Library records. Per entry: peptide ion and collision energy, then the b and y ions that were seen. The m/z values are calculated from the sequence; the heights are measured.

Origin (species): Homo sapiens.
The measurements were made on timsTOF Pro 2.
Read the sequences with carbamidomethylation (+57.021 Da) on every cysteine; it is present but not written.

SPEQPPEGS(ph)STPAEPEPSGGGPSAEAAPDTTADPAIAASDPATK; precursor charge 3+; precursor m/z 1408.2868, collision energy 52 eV
147.113	57	y1
185.092	22	b2
248.160	55	y2
314.135	46	b3
416.250	65	y4
442.193	100	b4
531.277	86	y5
539.246	61	b5
618.309	72	y6
636.299	37	b6
689.346	53	y7
760.384	86	y8
765.341	35	b7
821.402	40	y17^2
822.363	8	b8
856.921	46	y18^2
873.468	39	y9
944.505	24	y10
1041.557	39	y11
1113.032	58	y24^2
1156.584	40	y12
1177.441	19	b11
1227.622	65	y13
1262.096	30	y28^2
1328.669	35	y14
1345.531	19	b13
1375.144	50	y30^2
1429.717	25	y15
1439.665	15	y31^2
1474.573	52	b14
1544.744	25	y16
1617.750	6	y35^2
1641.797	64	y17
1700.669	27	b16
1712.834	34	y18
1783.871	6	y19
1884.754	16	b18
1912.913	6	y20
1998.796	7	b20

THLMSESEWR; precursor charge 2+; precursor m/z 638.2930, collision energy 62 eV
175.119	20	y1
239.114	100	b2
352.198	67	b3
361.198	83	y2
483.238	15	b4
490.241	22	y3
570.270	18	b5
577.273	22	y4
699.313	25	b6
706.315	13	y5
786.345	12	b7
793.348	62	y6
915.388	19	b8
924.388	76	y7
1037.472	81	y8
1101.467	3	b9
1174.531	3	y9

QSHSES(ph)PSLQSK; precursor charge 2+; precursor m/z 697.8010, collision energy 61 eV
216.098	89	b2
234.145	79	y2
353.157	20	b3
440.189	31	b4
475.287	63	y4
569.231	54	b5
659.372	52	y6
955.413	82	y8
1033.399	100	b9
1042.445	43	y9
1266.536	40	y11

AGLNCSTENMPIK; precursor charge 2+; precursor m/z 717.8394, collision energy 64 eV
242.150	7	b3
260.197	25	y2
356.193	13	b4
357.250	100	y3
488.290	38	y4
516.224	19	b5
602.333	32	y5
603.255	14	b6
704.303	11	b7
731.376	48	y6
832.423	56	y7
833.346	5	b8
919.455	56	y8
947.389	10	b9
1078.429	10	b10
1079.486	40	y9
1193.529	22	y10
1288.566	11	b12
1306.613	6	y11
1363.634	11	y12

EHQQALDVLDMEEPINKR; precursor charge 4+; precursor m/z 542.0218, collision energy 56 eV
175.119	40	y1
209.132	55	y3^2
267.109	100	b2
314.200	53	y5^2
354.177	13	b6^2
395.167	67	b3
417.257	29	y3
523.226	79	b4
530.341	60	y4
594.263	39	b5
627.394	82	y5
707.347	24	b6
756.436	58	y6
885.479	34	y7
921.442	30	b8
1016.519	68	y8
1131.546	54	y9
1244.630	40	y10

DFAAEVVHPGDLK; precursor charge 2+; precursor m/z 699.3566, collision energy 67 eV
260.197	27	y2
263.103	54	b2
334.140	30	b3
375.224	9	y3
405.177	8	b4
432.245	29	y4
529.298	100	y5
534.219	23	b5
633.288	5	b6
666.357	11	y6
732.356	7	b7
765.425	20	y7
864.494	10	y8
869.415	3	b8
993.536	14	y9
1023.489	8	b10
1064.573	15	y10
1135.611	4	y11
1138.516	7	b11

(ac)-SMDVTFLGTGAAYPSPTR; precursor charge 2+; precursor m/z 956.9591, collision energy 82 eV
261.090	80	b2
376.117	93	b3
460.251	45	y4
475.186	100	b4
557.304	56	y5
576.233	62	b5
791.405	78	y7
919.463	40	y9
1077.532	72	y11
1438.733	47	y14

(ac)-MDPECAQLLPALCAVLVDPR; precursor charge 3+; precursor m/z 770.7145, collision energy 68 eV
272.172	100	y2
289.085	22	b2
486.267	19	y4
515.181	7	b4
557.308	20	y10^2
599.351	13	y5
605.834	14	y11^2
698.420	12	y6
746.248	5	b6
769.457	8	y7
929.487	8	y8
1011.529	12	y18^2
1042.571	9	y9
1100.475	11	b9
1113.609	4	y10
1210.661	16	y11
1323.745	9	y12
1564.888	14	y14

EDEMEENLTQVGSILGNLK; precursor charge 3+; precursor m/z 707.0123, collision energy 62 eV
245.077	91	b2
260.197	51	y2
374.119	73	b3
374.240	58	y3
544.345	83	y5
801.483	30	y8
900.551	85	y9
1028.610	100	y10
1091.420	25	b9
1129.658	33	y11

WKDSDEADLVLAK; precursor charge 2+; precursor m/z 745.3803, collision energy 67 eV
218.150	23	y2
315.182	13	b2
331.234	48	y3
430.208	18	b3
430.302	49	y4
517.241	9	b4
543.386	37	y5
632.267	19	b5
658.413	21	y6
729.451	19	y7
761.310	21	b6
832.347	15	b7
858.493	16	y8
947.374	16	b8
973.520	11	y9
1060.458	38	b9
1060.552	28	y10
1159.527	22	b10
1175.579	100	y11
1272.611	7	b11
1303.674	16	y12
1343.648	5	b12

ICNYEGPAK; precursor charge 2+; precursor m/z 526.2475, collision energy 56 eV
315.203	68	y3
372.224	79	y4
501.267	55	y5
664.330	100	y6
778.373	56	y7
834.345	33	b7
938.404	33	y8

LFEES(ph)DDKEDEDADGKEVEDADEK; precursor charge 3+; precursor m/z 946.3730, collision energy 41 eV
147.113	100	y1
261.160	11	b2
276.155	21	y2
390.202	5	b3
391.182	27	y3
462.219	20	y4
531.751	11	y9^2
560.262	10	y10^2
577.246	25	y5
587.221	3	b9^2
617.775	12	y11^2
653.294	20	y12^2
686.243	5	b5
706.289	24	y6
775.329	10	y14^2
801.270	5	b6
802.288	10	b13^2
805.357	13	y7
832.842	6	y15^2
888.312	2	b15^2
897.363	5	y16^2
916.297	12	b7
934.400	28	y8
961.411	3	y17^2
1018.924	16	y18^2
1044.392	2	b8
1062.495	5	y9
1119.516	13	y10
1130.936	9	b19^2
1173.435	2	b9
1188.450	3	b20^2
1224.458	3	y21^2
1234.543	1	y11
1288.462	10	b10
1305.580	7	y12
1362.514	4	y23^2
1417.504	6	b11
1420.607	1	y13
1532.531	2	b12
1549.650	7	y14
1603.568	8	b13
1664.677	8	y15
1718.595	8	b14
1775.617	11	b15
1793.720	2	y16
1903.712	5	b16